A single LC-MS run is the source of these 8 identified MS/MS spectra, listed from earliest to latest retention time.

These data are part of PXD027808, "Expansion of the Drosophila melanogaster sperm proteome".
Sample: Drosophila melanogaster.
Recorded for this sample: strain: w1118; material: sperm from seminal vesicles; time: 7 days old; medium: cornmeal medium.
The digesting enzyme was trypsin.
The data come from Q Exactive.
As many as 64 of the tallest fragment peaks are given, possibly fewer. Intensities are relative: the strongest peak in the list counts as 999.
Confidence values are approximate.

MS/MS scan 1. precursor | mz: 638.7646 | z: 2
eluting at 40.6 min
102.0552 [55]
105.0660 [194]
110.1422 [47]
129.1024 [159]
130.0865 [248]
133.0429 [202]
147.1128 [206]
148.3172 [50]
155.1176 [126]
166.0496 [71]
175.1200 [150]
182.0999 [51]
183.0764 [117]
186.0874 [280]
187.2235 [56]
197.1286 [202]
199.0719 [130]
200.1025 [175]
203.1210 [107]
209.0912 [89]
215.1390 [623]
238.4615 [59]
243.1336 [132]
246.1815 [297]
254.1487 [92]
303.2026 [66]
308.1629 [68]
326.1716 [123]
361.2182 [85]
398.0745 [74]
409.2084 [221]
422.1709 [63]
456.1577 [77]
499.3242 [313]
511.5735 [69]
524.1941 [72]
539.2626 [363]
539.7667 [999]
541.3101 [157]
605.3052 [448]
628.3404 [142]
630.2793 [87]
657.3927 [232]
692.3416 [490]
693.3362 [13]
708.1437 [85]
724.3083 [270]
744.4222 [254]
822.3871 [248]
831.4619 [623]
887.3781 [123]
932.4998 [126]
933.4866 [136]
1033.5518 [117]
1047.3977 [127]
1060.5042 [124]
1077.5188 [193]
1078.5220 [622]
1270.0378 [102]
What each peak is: 175.1200 y1 +R, 361.2182 y3 +SV, 605.3052 y5 +PM(ox), 692.3416 y6 +S, 209.0912 b2 +(pyro)-QP, 456.1577 b4 +SC(cam), 541.3101 y5-CH4SO, 628.3404 y6-CH4SO, 102.0552 Imm-E, 133.0429 Imm-C(cam)
Sequence: (pyro)-QPSC(cam)ESPM(ox)SVR (very likely)
Organism: Drosophila melanogaster | Stretches of unproven order: Q1-P2, S3-C4, P7-M8, S9-V10
Another precursor seems to contribute: EITTSSGTPVGVK (2+), giving 147.1128 y1, 243.1336 b2, 246.1815 y2, 303.2026 y3, 499.3242 y5, 657.3927 y7, 744.4222 y8, 831.4619 y9, 932.4998 y10, 1033.5518 y11

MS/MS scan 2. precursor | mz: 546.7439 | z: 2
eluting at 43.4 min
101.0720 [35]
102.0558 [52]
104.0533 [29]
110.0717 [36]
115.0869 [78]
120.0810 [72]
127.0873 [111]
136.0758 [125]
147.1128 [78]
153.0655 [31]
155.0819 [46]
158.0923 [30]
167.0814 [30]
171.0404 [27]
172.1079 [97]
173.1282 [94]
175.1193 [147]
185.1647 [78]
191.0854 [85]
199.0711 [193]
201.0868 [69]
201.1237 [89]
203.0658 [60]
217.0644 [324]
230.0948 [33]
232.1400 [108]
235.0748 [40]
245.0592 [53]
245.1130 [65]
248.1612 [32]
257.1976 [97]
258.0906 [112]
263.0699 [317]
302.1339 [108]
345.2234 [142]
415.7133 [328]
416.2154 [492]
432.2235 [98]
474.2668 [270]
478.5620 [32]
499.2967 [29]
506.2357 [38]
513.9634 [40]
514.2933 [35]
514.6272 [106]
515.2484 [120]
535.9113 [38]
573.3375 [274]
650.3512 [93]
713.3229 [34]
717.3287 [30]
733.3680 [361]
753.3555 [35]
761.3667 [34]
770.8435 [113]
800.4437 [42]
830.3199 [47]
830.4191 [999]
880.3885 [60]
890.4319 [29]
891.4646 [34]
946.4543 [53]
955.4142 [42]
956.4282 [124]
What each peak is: 175.1193 y1 +R, 232.1400 y2 +G, 345.2234 y3 +L, 474.2668 y4 +E, 573.3375 y5 +V, 733.3680 y6 +C(cam), 830.4191 y7 +P, 415.7133 y7^2+, 263.0699 b2 +M(ox)D, 158.0923 y1-NH3, 199.0711 b2-CH4SO, 245.0592 b2-H2O, 235.0748 a2, 230.0948 int. PC(cam)-CO, 258.0906 int. PC(cam), 102.0558 Imm-E, 104.0533 Imm-M
Sequence: M(ox)DPC(cam)VELGR (near certain)
Organism: Drosophila melanogaster | Stretches of unproven order: M1-D2

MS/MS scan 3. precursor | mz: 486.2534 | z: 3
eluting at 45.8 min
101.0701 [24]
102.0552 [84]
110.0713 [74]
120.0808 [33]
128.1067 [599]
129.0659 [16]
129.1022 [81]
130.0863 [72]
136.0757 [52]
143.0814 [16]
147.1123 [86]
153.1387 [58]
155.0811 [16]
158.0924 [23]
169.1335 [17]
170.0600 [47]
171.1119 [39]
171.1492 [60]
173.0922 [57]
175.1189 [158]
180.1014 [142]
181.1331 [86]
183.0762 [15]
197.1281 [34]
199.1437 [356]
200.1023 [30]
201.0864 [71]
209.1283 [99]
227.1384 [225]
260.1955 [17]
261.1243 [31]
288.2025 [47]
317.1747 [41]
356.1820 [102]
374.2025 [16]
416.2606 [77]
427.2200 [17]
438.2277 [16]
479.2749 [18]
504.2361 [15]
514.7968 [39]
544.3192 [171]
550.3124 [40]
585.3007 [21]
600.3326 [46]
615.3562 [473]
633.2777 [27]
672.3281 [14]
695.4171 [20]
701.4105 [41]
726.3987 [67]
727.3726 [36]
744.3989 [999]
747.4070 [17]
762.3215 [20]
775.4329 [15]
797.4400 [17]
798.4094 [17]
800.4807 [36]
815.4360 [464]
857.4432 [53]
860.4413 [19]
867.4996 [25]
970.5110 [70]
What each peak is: 147.1123 y1 +K, 260.1955 y2 +L, 695.4171 y6, 867.4996 y8 +AT, 672.3281 y12^2+, 261.1243 b2 +LM(ox), 762.3215 b7, 129.1022 y1-H2O, 130.0863 y1-NH3, 197.1281 b2-CH4SO, 101.0701 Imm-Q, 102.0552 Imm-E, 110.0713 Imm-H
Sequence: LM(ox)EAEATHQGLLK (very likely)
Stretches of unproven order: E3-E5, A6-T7, H8-L11

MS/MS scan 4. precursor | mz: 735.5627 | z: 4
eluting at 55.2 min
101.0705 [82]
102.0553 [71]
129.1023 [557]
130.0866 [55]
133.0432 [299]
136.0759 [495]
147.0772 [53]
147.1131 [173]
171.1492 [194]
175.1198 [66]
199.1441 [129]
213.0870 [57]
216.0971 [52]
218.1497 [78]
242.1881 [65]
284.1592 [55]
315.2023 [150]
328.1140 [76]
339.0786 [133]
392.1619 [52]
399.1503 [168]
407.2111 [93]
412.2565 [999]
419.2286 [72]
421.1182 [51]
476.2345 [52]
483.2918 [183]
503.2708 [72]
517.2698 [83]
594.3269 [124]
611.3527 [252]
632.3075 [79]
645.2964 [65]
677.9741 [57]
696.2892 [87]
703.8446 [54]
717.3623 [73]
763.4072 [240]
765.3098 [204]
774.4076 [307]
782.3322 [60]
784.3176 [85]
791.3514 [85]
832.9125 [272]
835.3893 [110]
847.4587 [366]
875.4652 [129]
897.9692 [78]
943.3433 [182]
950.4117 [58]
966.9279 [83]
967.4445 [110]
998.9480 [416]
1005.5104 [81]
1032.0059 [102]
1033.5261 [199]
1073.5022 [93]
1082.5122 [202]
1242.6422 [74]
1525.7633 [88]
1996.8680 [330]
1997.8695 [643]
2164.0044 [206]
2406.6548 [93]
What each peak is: 147.1131 y1 +K, 218.1497 y2 +A, 476.2345 y4 +EE, 835.3893 y14^2+, 950.4117 y16^2+ +DD, 1996.8680 y17 +P, 998.9480 y17^2+, 407.2111 b3 +KFM, 696.2892 b5 +C(cam)E, 392.1619 b6^2+ +S, 943.3433 b7 +C(cam), 784.3176 b19^3+, 129.1023 y1-H2O, 130.0866 y1-NH3, 645.2964 y11-H2O^2+, 791.3514 y13-NH3^2+, 765.3098 b6-H2O, 328.1140 int. PDD, 399.1503 int. PDDA, 421.1182 int. MC(cam)E, 101.0705 Imm-Q, 102.0553 Imm-E, 133.0432 Imm-C(cam), 136.0759 Imm-Y, 1997.8695 y17 iso1
Sequence: KFMC(cam)ESC(cam)PDDAQYDVM(ox)KNDLEEAK (very likely)
Organism: Drosophila melanogaster | Stretches of unproven order: K1-M3, C4-E5, A11-D19
Another precursor seems to contribute: LKEPHGEELPSKGFDPGEDTYQAPPAK (4+), giving 242.1881 b2, 315.2023 y3, 412.2565 y4, 483.2918 y5, 611.3527 y6, 875.4652 y8, 1033.5261 b9, 2164.0044 b20

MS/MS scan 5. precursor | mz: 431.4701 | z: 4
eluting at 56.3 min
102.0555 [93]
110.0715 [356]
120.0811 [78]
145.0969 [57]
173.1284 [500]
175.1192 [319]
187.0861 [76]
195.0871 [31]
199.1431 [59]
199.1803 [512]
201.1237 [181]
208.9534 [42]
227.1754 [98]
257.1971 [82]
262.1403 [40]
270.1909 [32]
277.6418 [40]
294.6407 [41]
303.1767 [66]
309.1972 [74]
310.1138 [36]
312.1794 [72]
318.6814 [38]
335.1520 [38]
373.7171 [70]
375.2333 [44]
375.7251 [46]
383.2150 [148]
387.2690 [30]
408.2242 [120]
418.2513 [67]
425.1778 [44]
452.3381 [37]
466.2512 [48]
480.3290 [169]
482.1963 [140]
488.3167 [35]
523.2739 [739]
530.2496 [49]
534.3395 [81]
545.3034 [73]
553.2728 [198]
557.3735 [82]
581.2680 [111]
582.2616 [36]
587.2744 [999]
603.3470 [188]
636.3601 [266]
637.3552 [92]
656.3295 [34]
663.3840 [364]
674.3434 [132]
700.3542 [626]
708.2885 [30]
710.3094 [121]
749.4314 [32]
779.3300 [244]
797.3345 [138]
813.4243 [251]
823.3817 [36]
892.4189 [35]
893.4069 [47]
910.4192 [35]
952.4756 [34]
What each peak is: 175.1192 y1 +R, 312.1794 y2 +H, 383.2150 y3 +A, 530.2496 y4 +M(ox), 587.2744 y5 +G, 700.3542 y6 +I, 813.4243 y7 +L, 425.1778 b4, 482.1963 b5 +G, 581.2680 b6 +V, 710.3094 b7 +E, 797.3345 b8 +S, 910.4192 b9 +I, 466.2512 y4-CH4SO, 523.2739 y5-CH4SO, 636.3601 y6-CH4SO, 779.3300 b8-H2O, 892.4189 b9-H2O, 145.0969 a2, 553.2728 a6, 173.1284 int. SI-CO, 195.0871 int. HG, 199.1803 int. IL-CO, 201.1237 int. SI, 227.1754 int. IL, 310.1138 int. DHG, 102.0555 Imm-E, 110.0715 Imm-H
Sequence: ATDHGVESILIGM(ox)AHR (near certain)
Organism: Drosophila melanogaster | Stretches of unproven order: A1-H4

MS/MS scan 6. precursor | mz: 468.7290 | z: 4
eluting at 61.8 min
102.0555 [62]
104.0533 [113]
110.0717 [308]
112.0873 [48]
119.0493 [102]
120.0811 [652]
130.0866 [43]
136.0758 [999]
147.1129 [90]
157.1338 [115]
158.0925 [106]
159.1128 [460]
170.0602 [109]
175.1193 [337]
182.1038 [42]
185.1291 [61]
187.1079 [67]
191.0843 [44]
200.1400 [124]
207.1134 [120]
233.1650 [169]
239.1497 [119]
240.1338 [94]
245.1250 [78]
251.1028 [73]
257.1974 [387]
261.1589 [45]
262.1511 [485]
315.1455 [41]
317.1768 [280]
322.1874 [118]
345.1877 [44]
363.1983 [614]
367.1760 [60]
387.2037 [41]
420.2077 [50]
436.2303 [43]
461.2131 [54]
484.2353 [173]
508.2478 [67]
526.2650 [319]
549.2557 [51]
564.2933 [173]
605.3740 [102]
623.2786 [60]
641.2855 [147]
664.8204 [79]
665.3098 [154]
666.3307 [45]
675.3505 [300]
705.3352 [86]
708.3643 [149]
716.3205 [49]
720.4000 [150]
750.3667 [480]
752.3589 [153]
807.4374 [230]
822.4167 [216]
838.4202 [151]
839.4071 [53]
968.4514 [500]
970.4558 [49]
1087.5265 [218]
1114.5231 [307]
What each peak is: 175.1193 y1 +R, 262.1511 y2 +S, 363.1983 y3 +T, 182.1038 y3^2+, 526.2650 y4 +Y, 641.2855 y5 +D, 158.0925 y1-NH3, 245.1250 y2-NH3, 345.1877 y3-H2O, 508.2478 y4-H2O, 623.2786 y5-H2O, 239.1497 b2-H2O, 240.1338 b2-NH3, 120.0811 b2-H2O^2+, 387.2037 b3-NH3, 838.4202 b7-H2O, 839.4071 b7-NH3, 420.2077 b7-NH3^2+, 968.4514 b8-NH3, 484.2353 b8-H2O^2+, 1114.5231 b9-H2O, 664.8204 b11-H2O^2+, 665.3098 b11-NH3^2+, 159.1128 int. SV-CO, 187.1079 int. SV, 102.0555 Imm-E, 110.0717 Imm-H, 112.0873 Imm-R-NH3, 136.0758 Imm-Y
Sequence: QKFESVHEFVDYTSR (very likely)
Organism: Drosophila melanogaster | Stretches of unproven order: Q1-V10

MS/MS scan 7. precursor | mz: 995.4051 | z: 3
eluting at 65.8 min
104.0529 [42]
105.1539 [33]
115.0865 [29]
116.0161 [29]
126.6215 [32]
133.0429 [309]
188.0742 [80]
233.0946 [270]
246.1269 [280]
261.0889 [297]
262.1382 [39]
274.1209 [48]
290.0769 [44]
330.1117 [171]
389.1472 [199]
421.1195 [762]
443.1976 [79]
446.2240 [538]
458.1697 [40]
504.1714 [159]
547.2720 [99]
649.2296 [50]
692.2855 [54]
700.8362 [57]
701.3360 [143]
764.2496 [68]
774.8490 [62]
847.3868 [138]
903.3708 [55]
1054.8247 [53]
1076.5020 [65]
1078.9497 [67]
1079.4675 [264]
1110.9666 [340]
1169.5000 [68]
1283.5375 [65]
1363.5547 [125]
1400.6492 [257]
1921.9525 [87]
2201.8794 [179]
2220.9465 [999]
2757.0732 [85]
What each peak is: 262.1382 y2 +DK, 446.2240 y4 +PS, 547.2720 y5 +T, 847.3868 y7 +HY, 1400.6492 y12, 700.8362 y12^2+, 2220.9465 y19, 1110.9666 y19^2+, 261.0889 b2 +ME, 421.1195 b3 +C(cam), 649.2296 b5 +ID, 764.2496 b6 +D, 233.0946 a2, 246.1269 int. C(cam)I-CO, 274.1209 int. C(cam)I, 290.0769 int. EC(cam), 389.1472 int. C(cam)ID, 458.1697 int. PC(cam)AE, 504.1714 int. C(cam)IDD, 104.0529 Imm-M, 133.0429 Imm-C(cam)
Sequence: MEC(cam)IDDPC(cam)AESEM(ox)PLDLDHYTPSDK (very likely)
Organism: Drosophila melanogaster | Stretches of unproven order: M1-E2, I4-D5, P7-M13, P14-D18, H19-Y20, P22-S23, D24-K25

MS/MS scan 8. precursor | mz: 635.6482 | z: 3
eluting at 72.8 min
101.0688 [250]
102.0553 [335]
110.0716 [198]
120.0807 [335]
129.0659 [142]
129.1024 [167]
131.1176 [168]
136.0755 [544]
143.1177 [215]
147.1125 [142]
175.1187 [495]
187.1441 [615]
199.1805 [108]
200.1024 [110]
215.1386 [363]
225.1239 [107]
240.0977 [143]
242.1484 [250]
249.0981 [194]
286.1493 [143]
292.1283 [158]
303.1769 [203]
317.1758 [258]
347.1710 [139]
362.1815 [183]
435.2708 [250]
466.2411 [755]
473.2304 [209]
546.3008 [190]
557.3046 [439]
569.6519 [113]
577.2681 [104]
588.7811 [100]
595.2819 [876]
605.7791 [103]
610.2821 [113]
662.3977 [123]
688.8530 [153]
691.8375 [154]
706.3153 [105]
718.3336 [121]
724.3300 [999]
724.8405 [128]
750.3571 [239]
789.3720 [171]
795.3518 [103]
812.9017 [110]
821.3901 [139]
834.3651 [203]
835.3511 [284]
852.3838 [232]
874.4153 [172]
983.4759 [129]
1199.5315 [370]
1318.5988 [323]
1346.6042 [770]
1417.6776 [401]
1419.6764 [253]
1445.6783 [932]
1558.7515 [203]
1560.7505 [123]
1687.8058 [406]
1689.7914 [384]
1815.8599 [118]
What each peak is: 175.1187 y1 +R, 435.2708 y3 +FL, 662.3977 y5 +NI, 249.0981 b2 +(pyro)-QH, 362.1815 b3 +L, 546.3008 b5 +IA, 347.1710 b6^2+ +M(ox), 750.3571 b7 +G, 821.3901 b8 +A, 110.0716 Imm-H, 120.0807 Imm-F
Sequence: (pyro)-QHLIAM(ox)GATSSM(ox)NIFLR (very likely)
Organism: Drosophila melanogaster | Stretches of unproven order: Q1-H2, I4-A5, T9-M12, N13-I14, F15-L16
Another precursor seems to contribute: LQQFFNHHM(ox)FVLEQEEYQR (4+), giving 242.1484 b2, 303.1769 y2, 466.2411 y3, 595.2819 y4, 852.3838 y6, 1199.5315 b9, 1346.6042 b10, 1445.6783 b11, 1558.7515 b12, 1687.8058 b13, 1815.8599 b14